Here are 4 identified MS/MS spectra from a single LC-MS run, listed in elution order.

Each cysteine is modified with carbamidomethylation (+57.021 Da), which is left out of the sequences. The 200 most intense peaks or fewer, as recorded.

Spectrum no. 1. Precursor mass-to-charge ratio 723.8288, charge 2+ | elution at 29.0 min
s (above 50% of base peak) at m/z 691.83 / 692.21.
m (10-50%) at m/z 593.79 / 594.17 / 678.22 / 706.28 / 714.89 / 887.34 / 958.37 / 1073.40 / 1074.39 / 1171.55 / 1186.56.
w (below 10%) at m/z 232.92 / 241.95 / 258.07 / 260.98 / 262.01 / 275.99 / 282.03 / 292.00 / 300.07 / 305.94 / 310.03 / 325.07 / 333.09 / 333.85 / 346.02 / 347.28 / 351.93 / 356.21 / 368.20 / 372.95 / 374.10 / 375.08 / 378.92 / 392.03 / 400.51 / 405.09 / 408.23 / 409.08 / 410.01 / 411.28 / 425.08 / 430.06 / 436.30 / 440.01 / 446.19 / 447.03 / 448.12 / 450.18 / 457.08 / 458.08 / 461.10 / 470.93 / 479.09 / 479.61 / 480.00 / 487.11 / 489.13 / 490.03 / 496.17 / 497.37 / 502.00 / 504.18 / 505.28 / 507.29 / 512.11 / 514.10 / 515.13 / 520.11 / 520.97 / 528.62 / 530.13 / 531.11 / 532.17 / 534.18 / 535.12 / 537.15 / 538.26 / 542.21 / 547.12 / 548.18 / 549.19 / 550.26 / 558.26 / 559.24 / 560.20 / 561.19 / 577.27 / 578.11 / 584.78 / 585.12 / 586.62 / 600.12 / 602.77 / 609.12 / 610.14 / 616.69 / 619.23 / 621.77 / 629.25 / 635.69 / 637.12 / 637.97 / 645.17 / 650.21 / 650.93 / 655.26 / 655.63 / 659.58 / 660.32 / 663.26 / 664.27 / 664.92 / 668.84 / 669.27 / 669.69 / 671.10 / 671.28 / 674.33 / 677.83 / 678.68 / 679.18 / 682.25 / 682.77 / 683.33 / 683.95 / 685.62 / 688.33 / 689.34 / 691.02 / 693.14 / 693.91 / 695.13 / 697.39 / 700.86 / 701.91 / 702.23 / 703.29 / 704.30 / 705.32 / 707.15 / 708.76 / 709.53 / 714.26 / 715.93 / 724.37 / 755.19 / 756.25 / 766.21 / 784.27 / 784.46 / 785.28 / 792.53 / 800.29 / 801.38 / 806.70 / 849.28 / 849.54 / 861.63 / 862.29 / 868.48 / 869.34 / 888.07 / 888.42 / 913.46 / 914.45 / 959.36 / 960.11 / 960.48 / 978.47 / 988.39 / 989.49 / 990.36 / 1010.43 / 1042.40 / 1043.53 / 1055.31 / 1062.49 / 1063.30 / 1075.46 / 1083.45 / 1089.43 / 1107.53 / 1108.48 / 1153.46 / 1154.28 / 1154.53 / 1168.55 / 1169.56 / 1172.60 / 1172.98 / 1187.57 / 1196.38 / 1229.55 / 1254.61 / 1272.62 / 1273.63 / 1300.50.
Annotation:
275.99  y2
405.09  y3
534.18  y4
663.26  y5
800.29  y6
887.34  y7
958.37  y8
1073.40  y9
537.15  y9++
1186.56  y10
593.79  y10++
260.98  b2
374.10  b3
489.13  b4
560.20  b5
784.46  b7
913.46  b8
1042.40  b9
1171.55  b10
714.89  precursor-H2O++
375.08  b3 13C
535.12  y4 13C
561.19  b5 13C
664.27  y5 13C
785.28  b7 13C
801.38  y6 13C
914.45  b8 13C
959.36  y8 13C
1043.53  b9 13C
1074.39  y9 13C
1172.60  b10 13C
1187.57  y10 13C
Match: M[Oxidation]LIDASHEEETR, very high

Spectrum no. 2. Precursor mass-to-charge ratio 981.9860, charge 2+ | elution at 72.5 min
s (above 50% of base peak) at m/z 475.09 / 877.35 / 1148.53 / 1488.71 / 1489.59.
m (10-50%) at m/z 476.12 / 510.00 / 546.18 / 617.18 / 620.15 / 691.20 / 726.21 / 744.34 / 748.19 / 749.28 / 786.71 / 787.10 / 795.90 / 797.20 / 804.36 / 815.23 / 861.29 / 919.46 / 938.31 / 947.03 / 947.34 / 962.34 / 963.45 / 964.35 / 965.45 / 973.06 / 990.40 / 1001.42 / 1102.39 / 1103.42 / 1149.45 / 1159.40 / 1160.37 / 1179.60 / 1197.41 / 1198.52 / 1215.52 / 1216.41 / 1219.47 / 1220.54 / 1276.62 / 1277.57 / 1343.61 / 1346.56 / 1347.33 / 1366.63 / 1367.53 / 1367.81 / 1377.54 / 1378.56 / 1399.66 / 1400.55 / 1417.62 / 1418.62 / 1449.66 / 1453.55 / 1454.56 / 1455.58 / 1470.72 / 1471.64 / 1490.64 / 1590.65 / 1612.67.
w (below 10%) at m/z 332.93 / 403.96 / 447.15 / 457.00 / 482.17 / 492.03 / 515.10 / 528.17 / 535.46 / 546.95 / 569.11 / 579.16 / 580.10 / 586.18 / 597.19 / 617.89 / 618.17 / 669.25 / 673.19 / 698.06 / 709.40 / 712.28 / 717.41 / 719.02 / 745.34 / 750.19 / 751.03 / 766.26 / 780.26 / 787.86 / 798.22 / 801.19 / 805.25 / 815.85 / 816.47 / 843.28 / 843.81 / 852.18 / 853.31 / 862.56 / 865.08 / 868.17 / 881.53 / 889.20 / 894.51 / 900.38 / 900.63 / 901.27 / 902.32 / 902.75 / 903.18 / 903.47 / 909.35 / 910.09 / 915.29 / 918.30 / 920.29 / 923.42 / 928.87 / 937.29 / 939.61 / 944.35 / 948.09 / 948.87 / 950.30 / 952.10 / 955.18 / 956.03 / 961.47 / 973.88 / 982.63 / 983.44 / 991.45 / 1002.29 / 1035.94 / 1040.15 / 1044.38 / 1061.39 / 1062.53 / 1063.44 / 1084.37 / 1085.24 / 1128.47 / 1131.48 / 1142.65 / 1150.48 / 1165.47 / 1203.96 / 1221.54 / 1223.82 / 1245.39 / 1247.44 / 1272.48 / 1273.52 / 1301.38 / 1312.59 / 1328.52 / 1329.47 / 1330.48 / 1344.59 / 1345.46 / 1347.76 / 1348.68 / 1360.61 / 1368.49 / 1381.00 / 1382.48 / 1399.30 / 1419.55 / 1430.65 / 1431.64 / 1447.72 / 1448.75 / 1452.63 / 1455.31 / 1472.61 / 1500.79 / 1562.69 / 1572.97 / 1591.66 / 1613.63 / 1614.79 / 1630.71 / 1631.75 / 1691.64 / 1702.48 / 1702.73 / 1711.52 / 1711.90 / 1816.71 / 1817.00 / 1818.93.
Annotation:
620.15  y6
691.20  y7
804.36  y8
919.46  y9
990.40  y10
1061.39  y11
1148.53  y12
1219.47  y13
1366.63  y14
1453.55  y15
1590.65  y16
795.90  y16++
510.00  b5
597.19  b6
744.34  b7
815.23  b8
1159.40  b12
1272.48  b13
1343.61  b14
1430.65  b15
1630.71  b17
1816.71  b19
515.10  y5-H2O
673.19  y7-H2O
492.03  b5-H2O
579.16  b6-H2O
726.21  b7-H2O
797.20  b8-H2O
1612.67  b17-H2O
482.17  a5
973.06  precursor-H2O++
745.34  b7 13C
798.22  b8-H2O 13C
805.25  y8 13C
920.29  y9 13C
991.45  y10 13C
1062.53  y11 13C
1149.45  y12 13C
1160.37  b12 13C
1220.54  y13 13C
1344.59  b14 13C
1431.64  b15 13C
1454.56  y15 13C
1591.66  y16 13C
1613.63  b17-H2O 13C
1631.75  b17 13C
Match: ASTLHSFASAADLASSLADK, very high

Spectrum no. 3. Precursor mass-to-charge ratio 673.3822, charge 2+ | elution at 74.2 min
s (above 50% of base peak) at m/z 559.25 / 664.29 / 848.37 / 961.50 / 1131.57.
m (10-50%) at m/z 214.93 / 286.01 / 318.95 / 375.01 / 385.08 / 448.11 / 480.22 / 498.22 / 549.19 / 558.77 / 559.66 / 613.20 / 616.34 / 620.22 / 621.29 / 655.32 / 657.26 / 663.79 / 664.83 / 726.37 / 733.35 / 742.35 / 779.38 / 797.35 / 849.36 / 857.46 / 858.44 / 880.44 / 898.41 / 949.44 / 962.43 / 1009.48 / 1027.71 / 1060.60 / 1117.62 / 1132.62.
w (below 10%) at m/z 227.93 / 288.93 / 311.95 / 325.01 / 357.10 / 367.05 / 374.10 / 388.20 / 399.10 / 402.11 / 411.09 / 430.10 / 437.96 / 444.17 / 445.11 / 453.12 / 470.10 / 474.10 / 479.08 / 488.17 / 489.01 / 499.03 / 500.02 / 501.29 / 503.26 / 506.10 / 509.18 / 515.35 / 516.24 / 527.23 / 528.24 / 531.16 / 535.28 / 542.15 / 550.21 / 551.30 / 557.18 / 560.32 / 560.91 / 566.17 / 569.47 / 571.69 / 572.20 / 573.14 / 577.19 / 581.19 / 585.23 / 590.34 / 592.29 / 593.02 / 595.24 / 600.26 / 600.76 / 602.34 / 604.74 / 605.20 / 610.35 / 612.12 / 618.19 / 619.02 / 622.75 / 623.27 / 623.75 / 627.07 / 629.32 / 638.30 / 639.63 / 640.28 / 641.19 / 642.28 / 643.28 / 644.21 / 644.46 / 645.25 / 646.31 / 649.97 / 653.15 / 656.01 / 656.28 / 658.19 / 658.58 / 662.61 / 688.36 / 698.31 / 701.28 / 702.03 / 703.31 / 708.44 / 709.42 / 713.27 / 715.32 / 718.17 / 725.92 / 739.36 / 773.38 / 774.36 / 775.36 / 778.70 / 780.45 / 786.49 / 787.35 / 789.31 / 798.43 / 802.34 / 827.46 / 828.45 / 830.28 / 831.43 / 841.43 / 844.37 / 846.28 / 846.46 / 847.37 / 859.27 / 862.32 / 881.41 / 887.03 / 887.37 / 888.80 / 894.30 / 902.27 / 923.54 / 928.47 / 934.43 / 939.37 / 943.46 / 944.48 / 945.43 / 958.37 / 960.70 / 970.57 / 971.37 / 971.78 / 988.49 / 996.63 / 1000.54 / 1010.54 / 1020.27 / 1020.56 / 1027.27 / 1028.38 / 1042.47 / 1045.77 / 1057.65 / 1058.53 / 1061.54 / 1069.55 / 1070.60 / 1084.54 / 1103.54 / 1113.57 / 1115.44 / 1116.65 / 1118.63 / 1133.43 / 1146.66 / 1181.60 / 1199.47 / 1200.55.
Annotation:
448.11  y4
549.19  y5
620.22  y6
733.35  y7
848.37  y8
961.50  y9
1060.60  y10
1131.57  y11
214.93  b2
286.01  b3
385.08  b4
498.22  b5
613.20  b6
726.37  b7
797.35  b8
898.41  b9
1199.47  b12
715.32  y7-H2O
943.46  y9-H2O
1042.47  y10-H2O
1113.57  y11-H2O
480.22  b5-H2O
595.24  b6-H2O
708.44  b7-H2O
779.38  b8-H2O
880.44  b9-H2O
1009.48  b10-H2O
1181.60  b12-H2O
357.10  a4
367.05  b4-H2O or y7++
664.29  precursor-H2O++
499.03  b5 13C
550.21  y5 13C
621.29  y6 13C
709.42  b7-H2O 13C
780.45  b8-H2O 13C
798.43  b8 13C
849.36  y8 13C
881.41  b9-H2O 13C
962.43  y9 13C
1010.54  b10-H2O 13C
1061.54  y10 13C
1132.62  y11 13C
1200.55  b12 13C
Match: TIAVLDLATETAK, very high

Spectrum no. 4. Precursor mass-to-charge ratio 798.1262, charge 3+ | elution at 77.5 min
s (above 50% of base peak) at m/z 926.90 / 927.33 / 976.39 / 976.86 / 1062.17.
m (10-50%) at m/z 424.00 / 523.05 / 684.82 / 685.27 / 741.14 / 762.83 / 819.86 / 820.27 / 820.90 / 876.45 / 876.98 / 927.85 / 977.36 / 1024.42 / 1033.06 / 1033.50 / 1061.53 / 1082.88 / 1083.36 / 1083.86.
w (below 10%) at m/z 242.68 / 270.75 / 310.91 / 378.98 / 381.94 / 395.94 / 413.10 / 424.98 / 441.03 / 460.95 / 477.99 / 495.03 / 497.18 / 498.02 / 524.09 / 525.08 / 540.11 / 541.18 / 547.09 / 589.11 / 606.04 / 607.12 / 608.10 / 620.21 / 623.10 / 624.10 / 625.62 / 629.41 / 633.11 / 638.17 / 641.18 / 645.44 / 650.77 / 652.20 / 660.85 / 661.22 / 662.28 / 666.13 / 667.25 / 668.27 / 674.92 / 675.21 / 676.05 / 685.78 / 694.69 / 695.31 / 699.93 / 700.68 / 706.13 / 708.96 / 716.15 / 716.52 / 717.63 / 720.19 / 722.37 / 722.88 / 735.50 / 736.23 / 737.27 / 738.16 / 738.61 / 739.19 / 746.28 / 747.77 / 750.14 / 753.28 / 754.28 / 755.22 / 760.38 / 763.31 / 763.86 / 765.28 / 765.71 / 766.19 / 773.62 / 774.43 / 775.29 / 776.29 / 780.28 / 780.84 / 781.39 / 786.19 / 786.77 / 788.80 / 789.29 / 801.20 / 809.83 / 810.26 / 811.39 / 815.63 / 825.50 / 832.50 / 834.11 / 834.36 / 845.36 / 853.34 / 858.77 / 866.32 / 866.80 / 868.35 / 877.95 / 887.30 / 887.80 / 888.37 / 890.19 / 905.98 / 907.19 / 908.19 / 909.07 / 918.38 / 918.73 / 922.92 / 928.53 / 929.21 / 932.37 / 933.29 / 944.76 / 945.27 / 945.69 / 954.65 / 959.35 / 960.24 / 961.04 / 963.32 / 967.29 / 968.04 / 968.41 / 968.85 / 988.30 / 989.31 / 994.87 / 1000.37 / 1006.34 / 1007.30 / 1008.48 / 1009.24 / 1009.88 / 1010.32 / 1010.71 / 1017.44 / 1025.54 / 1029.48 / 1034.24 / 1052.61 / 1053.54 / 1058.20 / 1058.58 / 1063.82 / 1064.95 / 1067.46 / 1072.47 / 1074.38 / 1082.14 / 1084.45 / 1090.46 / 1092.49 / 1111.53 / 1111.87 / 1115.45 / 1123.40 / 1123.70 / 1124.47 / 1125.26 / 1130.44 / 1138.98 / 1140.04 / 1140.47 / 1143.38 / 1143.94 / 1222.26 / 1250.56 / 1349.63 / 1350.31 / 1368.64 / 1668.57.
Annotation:
685.27  y13++
762.83  y14++
819.86  y15++
876.45  y16++
927.33  y17++
976.86  y18++
1033.50  y19++
1061.53  y20++
741.14  y21+++
717.63  b14++
661.22  y6 or b13++
1024.42  b10 or y19-H2O++
Match: GNVGLVTLNRPQALNALNSTVLK, very high

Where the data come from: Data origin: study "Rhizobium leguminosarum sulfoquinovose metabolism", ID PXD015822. Sample species: Rhizobium cf. leguminosarum. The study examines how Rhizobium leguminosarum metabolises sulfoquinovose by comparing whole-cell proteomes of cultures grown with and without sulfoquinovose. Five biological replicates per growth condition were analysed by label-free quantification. The sample: material: whole cell lysate; treatment: sulfoquinovose. Enzyme used for proteolysis: trypsin. Spectra were recorded on LTQ Orbitrap Elite using CID fragmentation. The fragment scans are low resolution (about ±0.5 m/z).